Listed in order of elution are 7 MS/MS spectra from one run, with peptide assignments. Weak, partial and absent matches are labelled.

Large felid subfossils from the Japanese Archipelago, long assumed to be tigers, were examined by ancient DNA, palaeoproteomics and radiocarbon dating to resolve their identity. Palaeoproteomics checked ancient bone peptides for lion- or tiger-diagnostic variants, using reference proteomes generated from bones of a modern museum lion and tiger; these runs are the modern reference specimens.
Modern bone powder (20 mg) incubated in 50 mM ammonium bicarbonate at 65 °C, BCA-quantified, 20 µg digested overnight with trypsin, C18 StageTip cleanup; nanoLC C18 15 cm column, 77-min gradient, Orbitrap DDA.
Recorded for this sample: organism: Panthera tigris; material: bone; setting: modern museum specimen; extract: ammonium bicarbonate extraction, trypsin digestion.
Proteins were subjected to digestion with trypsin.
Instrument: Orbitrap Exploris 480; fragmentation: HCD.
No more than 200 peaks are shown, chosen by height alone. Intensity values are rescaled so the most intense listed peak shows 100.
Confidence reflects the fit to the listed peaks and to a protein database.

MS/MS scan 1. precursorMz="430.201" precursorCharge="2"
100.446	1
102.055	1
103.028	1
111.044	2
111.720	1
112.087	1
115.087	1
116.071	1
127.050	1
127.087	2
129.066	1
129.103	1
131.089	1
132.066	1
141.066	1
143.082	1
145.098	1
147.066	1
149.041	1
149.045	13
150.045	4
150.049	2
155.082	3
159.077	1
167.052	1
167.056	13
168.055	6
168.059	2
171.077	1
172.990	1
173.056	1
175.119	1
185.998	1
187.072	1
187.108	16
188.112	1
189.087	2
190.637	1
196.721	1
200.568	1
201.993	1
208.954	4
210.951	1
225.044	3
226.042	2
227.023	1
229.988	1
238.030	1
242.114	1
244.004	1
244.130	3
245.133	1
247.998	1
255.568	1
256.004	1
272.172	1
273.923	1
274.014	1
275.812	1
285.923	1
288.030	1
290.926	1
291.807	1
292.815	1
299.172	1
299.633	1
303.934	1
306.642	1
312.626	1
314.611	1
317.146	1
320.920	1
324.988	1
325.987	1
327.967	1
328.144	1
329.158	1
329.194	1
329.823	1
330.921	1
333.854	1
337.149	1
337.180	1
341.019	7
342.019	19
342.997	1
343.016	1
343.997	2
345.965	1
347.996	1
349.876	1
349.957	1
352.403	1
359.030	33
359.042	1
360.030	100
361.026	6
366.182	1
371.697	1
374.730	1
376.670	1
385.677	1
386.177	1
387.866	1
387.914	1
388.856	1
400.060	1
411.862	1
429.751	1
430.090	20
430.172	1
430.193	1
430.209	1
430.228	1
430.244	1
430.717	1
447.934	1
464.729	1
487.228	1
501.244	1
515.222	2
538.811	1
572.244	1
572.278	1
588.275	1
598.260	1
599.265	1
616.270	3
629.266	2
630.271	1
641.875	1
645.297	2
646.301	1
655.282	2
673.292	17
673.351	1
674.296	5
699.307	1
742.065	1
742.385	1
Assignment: GDRGETGPA
Conf.: about even, 60%
Also possible: none close
Identified fragments:
102.055,imm(E)
112.087,imm(R-NH3)
173.056,b2
187.108,y2
188.112,y2 isotope
244.130,y3
245.133,y3 isotope
299.633,b6-H2O 2+
328.144,b7-H2O 2+
329.158,b3
337.149,b7 2+
376.670,b8-H2O 2+
385.677,b8 2+
386.177,b8 2+ isotope
487.228,a5
515.222,b5
588.275,a6
598.260,b6-H2O
599.265,b6-H2O isotope
616.270,b6
645.297,a7
646.301,a7 isotope
655.282,b7-H2O
673.292,b7
674.296,b7 isotope

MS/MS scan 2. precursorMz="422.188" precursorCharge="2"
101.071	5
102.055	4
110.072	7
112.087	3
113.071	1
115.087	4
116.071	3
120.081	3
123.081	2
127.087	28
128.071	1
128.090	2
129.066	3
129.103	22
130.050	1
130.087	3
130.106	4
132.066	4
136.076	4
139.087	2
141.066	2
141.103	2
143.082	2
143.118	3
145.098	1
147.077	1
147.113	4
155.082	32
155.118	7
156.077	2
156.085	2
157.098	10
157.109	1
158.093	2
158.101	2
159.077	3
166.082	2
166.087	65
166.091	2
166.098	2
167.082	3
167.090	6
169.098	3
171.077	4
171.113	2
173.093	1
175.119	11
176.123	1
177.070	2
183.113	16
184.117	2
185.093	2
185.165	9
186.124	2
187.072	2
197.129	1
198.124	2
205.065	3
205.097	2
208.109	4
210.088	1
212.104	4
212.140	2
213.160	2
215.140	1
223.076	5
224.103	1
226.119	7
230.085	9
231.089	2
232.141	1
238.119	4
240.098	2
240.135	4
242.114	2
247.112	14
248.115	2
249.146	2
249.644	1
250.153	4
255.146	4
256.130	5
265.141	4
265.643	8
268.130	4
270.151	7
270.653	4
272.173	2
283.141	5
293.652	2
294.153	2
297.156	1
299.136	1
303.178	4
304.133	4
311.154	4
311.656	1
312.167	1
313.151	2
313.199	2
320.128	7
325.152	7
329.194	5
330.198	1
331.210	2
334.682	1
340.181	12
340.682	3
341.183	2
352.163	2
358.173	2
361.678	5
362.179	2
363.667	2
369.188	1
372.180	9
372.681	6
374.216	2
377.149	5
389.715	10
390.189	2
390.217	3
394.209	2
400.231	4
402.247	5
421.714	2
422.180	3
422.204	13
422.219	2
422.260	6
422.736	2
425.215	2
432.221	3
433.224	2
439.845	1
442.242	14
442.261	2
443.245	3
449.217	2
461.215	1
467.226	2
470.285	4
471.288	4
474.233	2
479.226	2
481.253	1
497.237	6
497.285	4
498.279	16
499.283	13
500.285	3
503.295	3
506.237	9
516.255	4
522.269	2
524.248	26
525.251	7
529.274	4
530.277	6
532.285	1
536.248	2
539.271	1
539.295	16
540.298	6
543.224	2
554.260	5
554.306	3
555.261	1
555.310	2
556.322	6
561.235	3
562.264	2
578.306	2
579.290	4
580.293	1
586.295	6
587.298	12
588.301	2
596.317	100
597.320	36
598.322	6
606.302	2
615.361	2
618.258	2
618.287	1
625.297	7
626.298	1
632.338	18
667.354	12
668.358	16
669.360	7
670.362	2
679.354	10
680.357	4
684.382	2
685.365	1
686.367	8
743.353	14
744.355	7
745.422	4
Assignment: GPAGPSGPM(ox)G
Conf.: almost certain, 98%
Also possible: none close
Identified fragments:
127.087,a2
128.090,a2 isotope
155.082,b2
156.085,b2 isotope
159.077,y2-CH4SO
198.124,a3
205.065,y2-H2O
208.109,b3-H2O
223.076,y2
226.119,b3
255.146,a4
256.130,y3-CH4SO
283.141,b4
313.151,y4-CH4SO
320.128,y3
377.149,y4
390.189,precursor-CH4SO 2+
449.217,b6-H2O
467.226,b6
497.237,y6-CH4SO
506.237,b7-H2O
524.248,b7
525.251,b7 isotope
543.224,y6-H2O
554.260,y7-CH4SO
555.261,y7-CH4SO isotope
561.235,y6
618.258,y7
625.297,y8-CH4SO
626.298,y8-CH4SO isotope

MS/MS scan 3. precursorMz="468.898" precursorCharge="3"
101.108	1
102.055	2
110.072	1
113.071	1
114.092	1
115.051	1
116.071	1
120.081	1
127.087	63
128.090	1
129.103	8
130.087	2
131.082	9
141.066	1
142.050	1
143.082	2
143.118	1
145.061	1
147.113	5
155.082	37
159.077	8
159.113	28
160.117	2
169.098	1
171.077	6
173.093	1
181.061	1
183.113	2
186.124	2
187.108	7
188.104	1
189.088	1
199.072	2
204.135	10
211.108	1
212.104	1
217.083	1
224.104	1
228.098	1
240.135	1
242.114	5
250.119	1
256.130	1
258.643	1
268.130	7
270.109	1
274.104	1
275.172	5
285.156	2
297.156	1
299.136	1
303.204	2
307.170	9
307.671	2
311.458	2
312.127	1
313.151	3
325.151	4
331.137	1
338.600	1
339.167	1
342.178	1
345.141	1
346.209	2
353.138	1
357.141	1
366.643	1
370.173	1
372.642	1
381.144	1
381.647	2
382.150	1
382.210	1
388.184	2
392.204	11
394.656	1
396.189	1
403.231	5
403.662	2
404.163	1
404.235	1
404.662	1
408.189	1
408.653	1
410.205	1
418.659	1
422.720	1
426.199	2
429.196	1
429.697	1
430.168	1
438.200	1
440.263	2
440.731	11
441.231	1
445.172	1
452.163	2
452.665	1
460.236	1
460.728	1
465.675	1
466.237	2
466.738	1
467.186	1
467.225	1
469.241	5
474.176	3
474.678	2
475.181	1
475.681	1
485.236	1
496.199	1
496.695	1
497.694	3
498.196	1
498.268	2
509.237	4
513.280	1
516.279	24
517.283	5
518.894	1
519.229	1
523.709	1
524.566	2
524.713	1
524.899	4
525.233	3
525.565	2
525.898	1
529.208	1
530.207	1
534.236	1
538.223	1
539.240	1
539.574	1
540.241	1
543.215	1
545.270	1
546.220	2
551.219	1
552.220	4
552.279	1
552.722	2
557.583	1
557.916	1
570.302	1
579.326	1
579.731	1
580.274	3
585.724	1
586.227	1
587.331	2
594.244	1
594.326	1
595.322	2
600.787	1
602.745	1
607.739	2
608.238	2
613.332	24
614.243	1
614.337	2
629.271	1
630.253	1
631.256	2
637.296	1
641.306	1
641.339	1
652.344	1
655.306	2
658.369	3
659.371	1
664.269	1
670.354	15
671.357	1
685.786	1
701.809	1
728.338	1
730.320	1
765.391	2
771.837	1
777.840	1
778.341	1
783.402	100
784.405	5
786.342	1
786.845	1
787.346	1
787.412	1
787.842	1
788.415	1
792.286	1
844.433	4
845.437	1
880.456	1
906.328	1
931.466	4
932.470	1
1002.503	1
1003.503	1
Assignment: SVESASGEAFHVGK
Conf.: highly likely, 90%
Also possible: none close
Identified fragments:
101.108,imm(K)
102.055,imm(E)
110.072,imm(H)
120.081,imm(F)
129.103,y1-H2O
130.087,y1-NH3
147.113,y1
159.113,a2
160.117,a2 isotope
169.098,b2-H2O
186.124,y2-H2O
187.108,b2
204.135,y2
303.204,y3
422.720,y8 2+
440.263,y4
466.237,y9 2+
466.738,y9 2+ isotope
545.270,y11 2+
570.302,y5-NH3
587.331,y5
600.787,y12-H2O 2+
641.339,y6-NH3
658.369,y6
659.371,y6 isotope
787.412,y7
788.415,y7 isotope
844.433,y8
845.437,y8 isotope
931.466,y9
932.470,y9 isotope
1002.503,y10
1003.503,y10 isotope

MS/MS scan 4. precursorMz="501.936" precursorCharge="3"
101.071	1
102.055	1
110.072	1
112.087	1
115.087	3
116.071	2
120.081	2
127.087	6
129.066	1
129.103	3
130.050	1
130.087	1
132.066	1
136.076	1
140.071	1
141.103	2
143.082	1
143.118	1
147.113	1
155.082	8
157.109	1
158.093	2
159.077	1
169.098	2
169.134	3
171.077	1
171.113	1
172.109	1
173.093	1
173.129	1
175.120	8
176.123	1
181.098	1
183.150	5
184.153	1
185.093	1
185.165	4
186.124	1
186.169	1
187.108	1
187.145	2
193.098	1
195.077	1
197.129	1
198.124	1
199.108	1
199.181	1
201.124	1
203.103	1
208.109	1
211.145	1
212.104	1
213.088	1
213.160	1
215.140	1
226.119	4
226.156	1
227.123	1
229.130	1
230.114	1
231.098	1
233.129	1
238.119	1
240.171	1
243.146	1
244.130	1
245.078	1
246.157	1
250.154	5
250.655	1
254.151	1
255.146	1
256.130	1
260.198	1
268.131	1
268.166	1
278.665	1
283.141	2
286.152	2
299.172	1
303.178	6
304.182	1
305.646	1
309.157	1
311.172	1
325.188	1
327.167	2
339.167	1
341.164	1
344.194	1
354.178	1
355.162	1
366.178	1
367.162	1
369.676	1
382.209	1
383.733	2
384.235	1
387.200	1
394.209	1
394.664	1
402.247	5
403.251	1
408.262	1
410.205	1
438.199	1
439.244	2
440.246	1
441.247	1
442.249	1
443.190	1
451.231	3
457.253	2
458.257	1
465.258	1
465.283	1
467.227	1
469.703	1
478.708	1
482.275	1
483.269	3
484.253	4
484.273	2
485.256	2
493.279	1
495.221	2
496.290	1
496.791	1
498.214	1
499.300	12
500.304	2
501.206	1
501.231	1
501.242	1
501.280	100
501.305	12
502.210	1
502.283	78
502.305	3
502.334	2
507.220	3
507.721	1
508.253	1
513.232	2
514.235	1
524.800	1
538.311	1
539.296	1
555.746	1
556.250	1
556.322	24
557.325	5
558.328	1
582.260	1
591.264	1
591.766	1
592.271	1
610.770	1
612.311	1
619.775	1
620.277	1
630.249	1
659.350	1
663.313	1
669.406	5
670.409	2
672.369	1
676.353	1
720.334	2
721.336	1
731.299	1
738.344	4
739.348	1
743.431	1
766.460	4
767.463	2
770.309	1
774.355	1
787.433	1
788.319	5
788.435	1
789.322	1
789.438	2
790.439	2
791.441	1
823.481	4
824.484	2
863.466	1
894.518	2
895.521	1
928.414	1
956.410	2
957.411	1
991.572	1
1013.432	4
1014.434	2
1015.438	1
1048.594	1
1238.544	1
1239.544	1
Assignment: ETGPAGPAGPIGPVGAR
Conf.: almost certain, 99%
Also possible: none close
Identified fragments:
101.071,internal AG-CO
102.055,a1
112.087,imm(R-NH3)
127.087,internal GP-CO
129.066,internal AG
141.103,internal PA-CO
143.118,internal IG-CO
155.082,internal GP
157.109,y1-H2O
158.093,y1-NH3
159.077,internal TG
169.098,internal PA
169.134,internal PV-CO
171.113,internal IG
175.120,y1
176.123,y1 isotope
183.150,internal PI-CO
184.153,internal PI-CO isotope
197.129,internal PV
203.103,a2
211.145,internal PI
213.088,b2-H2O
226.119,internal GPA
227.123,internal GPA isotope
229.130,y2-NH3
231.098,b2
238.119,internal TGP-H2O
246.157,y2
250.154,y5 2+
250.655,y5 2+ isotope
254.151,internal GPV
256.130,internal TGP
268.166,internal GPI
278.665,y6 2+
283.141,internal GPAG
286.152,y3-NH3
303.178,y3
304.182,y3 isotope
311.172,internal GPVG
325.188,internal GPIG
327.167,internal TGPA
367.162,b4-H2O
383.733,y8 2+
384.235,y4-H2O
394.209,internal PAGPA
402.247,y4
403.251,y4 isotope
438.199,b5-H2O
451.231,internal PAGPAG
482.275,y5-NH3
493.279,internal PAGPIG
495.221,b6-H2O
496.290,y11 2+
496.791,y11 2+ isotope
499.300,y5
500.304,y5 isotope
513.232,b6
514.235,b6 isotope
524.800,y12 2+
539.296,y6-NH3
556.322,y6
557.325,y6 isotope
558.328,y6 2nd isotope
663.313,b8-H2O
669.406,y7
670.409,y7 isotope
720.334,b9-H2O
721.336,b9-H2O isotope
738.344,b9
739.348,b9 isotope
766.460,y8
767.463,y8 isotope
823.481,y9
824.484,y9 isotope
894.518,y10
895.521,y10 isotope
991.572,y11
1048.594,y12

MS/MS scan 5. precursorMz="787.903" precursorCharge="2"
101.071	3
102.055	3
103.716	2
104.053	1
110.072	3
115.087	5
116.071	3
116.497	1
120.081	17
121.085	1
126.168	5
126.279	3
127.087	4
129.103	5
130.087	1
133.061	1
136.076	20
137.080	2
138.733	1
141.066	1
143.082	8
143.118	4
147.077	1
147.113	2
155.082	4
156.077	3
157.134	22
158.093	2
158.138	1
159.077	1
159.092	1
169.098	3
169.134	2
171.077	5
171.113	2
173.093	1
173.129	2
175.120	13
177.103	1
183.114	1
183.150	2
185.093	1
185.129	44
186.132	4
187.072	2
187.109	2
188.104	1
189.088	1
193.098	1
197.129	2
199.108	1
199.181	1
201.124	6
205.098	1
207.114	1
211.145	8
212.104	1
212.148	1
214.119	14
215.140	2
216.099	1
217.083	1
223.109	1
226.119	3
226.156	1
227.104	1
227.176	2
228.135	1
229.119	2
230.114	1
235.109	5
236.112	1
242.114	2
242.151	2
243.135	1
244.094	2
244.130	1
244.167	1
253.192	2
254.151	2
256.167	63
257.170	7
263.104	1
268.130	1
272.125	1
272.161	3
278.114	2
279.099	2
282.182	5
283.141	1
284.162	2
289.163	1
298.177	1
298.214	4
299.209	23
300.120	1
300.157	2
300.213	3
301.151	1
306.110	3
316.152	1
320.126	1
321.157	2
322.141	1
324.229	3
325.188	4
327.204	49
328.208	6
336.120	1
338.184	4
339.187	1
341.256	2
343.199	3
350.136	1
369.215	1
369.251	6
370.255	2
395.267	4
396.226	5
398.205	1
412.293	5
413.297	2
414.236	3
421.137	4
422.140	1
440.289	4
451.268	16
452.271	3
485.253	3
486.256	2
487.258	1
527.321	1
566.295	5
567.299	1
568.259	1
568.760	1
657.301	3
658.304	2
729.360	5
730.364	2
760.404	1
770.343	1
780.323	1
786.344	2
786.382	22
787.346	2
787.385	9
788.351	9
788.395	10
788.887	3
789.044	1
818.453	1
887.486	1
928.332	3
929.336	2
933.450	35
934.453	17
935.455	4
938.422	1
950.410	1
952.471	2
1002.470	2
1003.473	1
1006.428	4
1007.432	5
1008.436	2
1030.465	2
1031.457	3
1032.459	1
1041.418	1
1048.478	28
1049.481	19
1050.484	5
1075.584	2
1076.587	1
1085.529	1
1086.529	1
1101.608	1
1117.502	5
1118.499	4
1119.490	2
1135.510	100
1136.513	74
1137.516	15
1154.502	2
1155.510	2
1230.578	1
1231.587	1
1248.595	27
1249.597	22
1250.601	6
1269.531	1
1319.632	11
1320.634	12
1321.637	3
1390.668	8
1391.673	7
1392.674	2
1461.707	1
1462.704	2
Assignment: LAAAISN(deam)FGYDLYR
Conf.: almost certain, 99%
Also possible: none close
Identified fragments:
115.087,internal AA-CO
120.081,imm(F)
121.085,imm(F) isotope
136.076,imm(Y)
137.080,imm(Y) isotope
143.082,internal AA
157.134,a2
158.093,y1-NH3
158.138,a2 isotope
173.129,internal IS-CO
175.120,y1
177.103,internal FG-CO
183.114,internal IS-H2O
185.129,b2
186.132,b2 isotope
201.124,internal IS
205.098,internal FG
214.119,internal AAA
229.119,internal DL
235.109,internal N(deam)F-CO
236.112,internal N(deam)F-CO isotope
254.151,internal AIS-H2O
256.167,b3
257.170,b3 isotope
263.104,internal N(deam)F
272.161,internal AIS
279.099,internal YD
299.209,a4
300.213,a4 isotope
316.152,internal ISN(deam)
320.126,internal N(deam)FG
321.157,y2-NH3
327.204,b4
328.208,b4 isotope
336.120,internal GYD
338.184,y2
339.187,y2 isotope
343.199,internal AAIS
350.136,internal SN(deam)F
412.293,a5
413.297,a5 isotope
440.289,b5
451.268,y3
452.271,y3 isotope
527.321,b6
566.295,y4
567.299,y4 isotope
568.259,y9 2+
568.760,y9 2+ isotope
729.360,y5
730.364,y5 isotope
933.450,y7
934.453,y7 isotope
935.455,y7 2nd isotope
1030.465,y8-H2O
1031.457,y8-NH3
1032.459,y8-NH3 isotope
1048.478,y8
1049.481,y8 isotope
1050.484,y8 2nd isotope
1117.502,y9-H2O
1118.499,y9-H2O isotope
1135.510,y9
1136.513,y9 isotope
1137.516,y9 2nd isotope
1230.578,y10-H2O
1231.587,y10-H2O isotope
1248.595,y10
1249.597,y10 isotope
1250.601,y10 2nd isotope
1319.632,y11
1320.634,y11 isotope
1321.637,y11 2nd isotope
1390.668,y12
1391.673,y12 isotope
1392.674,y12 2nd isotope
1461.707,y13
1462.704,y13 isotope

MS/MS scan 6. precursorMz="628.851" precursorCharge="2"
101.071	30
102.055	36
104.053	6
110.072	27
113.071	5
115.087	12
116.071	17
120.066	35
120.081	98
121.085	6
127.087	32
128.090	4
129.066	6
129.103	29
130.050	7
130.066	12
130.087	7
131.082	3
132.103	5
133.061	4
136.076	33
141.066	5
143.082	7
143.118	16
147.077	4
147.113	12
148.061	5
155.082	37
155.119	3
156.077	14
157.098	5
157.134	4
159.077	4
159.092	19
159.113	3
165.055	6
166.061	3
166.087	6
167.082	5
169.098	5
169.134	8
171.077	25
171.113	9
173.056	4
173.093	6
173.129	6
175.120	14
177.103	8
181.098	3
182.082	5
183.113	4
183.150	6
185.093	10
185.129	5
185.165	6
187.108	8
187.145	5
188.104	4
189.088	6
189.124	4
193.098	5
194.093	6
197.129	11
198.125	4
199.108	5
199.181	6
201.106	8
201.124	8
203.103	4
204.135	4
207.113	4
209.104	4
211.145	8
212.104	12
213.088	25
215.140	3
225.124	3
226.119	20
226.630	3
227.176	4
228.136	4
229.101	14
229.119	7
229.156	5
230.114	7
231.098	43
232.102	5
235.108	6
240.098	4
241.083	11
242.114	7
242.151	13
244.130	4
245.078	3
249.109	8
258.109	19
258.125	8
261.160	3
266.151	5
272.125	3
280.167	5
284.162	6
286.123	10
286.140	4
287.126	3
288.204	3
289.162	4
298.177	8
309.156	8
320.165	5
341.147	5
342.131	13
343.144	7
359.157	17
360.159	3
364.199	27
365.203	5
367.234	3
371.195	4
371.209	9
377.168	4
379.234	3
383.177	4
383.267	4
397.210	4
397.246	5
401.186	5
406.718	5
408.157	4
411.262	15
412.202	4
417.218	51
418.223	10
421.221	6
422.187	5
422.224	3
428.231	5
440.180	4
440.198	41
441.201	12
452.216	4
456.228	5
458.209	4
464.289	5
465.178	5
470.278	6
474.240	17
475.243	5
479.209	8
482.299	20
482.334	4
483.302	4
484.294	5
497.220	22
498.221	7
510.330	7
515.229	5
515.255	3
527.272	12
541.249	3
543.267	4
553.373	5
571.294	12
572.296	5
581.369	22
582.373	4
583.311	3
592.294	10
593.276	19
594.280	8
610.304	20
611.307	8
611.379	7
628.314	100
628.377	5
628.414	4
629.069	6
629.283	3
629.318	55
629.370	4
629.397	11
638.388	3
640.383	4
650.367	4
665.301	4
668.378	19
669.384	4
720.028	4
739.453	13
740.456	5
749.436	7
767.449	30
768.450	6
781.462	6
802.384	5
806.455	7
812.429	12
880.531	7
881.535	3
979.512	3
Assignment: VPSILAWIQET
Conf.: almost certain, 99%
Also possible: none close
Identified fragments:
101.071,imm(Q)
102.055,y1-H2O
120.066,y1
159.092,imm(W)
169.134,a2
197.129,b2
231.098,y2-H2O
232.102,y2-H2O isotope
249.109,y2
266.151,b3-H2O
284.162,b3
359.157,y3-H2O
360.159,y3-H2O isotope
377.168,y3
379.234,b4-H2O
397.246,b4
482.334,a5
510.330,b5
553.373,a6
581.369,b6
582.373,b6 isotope
739.453,a7
740.456,a7 isotope
749.436,b7-H2O
767.449,b7
768.450,b7 isotope
880.531,b8
881.535,b8 isotope

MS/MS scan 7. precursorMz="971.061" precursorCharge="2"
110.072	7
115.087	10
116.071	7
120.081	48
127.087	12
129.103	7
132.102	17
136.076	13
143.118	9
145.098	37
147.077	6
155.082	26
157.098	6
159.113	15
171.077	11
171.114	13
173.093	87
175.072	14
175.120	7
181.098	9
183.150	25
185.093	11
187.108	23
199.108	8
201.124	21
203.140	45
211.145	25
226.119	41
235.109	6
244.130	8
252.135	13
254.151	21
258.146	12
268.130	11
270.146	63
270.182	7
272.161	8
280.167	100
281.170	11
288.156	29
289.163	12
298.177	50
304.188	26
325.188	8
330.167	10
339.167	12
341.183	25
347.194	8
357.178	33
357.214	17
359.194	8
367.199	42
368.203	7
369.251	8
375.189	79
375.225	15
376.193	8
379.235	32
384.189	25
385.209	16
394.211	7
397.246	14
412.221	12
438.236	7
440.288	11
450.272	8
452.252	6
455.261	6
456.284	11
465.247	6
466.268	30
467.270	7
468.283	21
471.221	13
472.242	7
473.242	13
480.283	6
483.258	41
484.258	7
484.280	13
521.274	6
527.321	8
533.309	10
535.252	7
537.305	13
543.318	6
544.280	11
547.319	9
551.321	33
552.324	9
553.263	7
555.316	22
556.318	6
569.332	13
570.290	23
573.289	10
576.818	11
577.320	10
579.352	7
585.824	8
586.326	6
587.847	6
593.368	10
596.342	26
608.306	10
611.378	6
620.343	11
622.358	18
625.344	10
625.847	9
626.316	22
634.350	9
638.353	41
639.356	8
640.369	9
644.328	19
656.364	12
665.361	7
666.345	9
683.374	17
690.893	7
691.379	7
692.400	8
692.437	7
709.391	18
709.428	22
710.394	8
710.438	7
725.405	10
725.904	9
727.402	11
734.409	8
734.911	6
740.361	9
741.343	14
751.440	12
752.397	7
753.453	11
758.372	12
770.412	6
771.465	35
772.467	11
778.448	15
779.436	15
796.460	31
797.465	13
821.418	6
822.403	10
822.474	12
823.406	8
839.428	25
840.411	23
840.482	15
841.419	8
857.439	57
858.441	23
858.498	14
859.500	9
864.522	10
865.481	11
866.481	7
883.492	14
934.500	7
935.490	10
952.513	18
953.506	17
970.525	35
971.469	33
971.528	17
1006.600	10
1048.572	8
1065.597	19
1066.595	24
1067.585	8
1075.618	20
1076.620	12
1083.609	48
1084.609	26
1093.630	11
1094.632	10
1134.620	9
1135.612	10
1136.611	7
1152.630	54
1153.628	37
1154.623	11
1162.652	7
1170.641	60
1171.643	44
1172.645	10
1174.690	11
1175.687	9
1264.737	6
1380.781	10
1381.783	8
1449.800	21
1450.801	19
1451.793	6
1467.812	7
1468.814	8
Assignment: SSLSPTANVLLSPLSVATAL
Conf.: highly likely, 90%
Also possible: none close
Identified fragments:
132.102,y1
147.077,a2
175.072,b2
203.140,y2
226.119,internal ATA-H2O
244.130,internal ATA
254.151,internal VAT-H2O
258.146,internal SVA
270.146,b3-H2O
272.161,internal VAT
280.167,internal LSP-H2O
281.170,internal LSP-H2O isotope
288.156,b3
289.163,b3 isotope
298.177,internal LSP
304.188,y3
347.194,a4
357.178,b4-H2O
357.214,y4-H2O
359.194,internal SVAT
375.189,b4
375.225,y4
376.193,b4 isotope
384.189,internal PTAN
385.209,internal SLSP
397.246,internal PLSV
440.288,internal NVLL
456.284,y5-H2O
468.283,internal PLSVA
472.242,b5
483.258,internal PTANV
484.258,internal PTANV isotope
543.318,y6-H2O
569.332,internal PLSVAT
573.289,b6
596.342,internal PTANVL
626.316,b7-H2O
644.328,b7
740.361,b8-H2O
741.343,b8-NH3
753.453,y8-H2O
758.372,b8
771.465,y8
772.467,y8 isotope
839.428,b9-H2O
840.411,b9-NH3
840.482,y9-H2O
841.419,b9-NH3 isotope
857.439,b9
858.441,b9 isotope
858.498,y9
859.500,y9 isotope
952.513,b10-H2O
1065.597,b11-H2O
1066.595,b11-H2O isotope
1083.609,b11
1084.609,b11 isotope
1152.630,b12-H2O
1153.628,b12-H2O isotope
1154.623,b12-H2O 2nd isotope
1170.641,b12
1171.643,b12 isotope
1172.645,b12 2nd isotope
1380.781,b14
1381.783,b14 isotope
1449.800,b15-H2O
1450.801,b15-H2O isotope
1451.793,b15-H2O 2nd isotope
1467.812,b15
1468.814,b15 isotope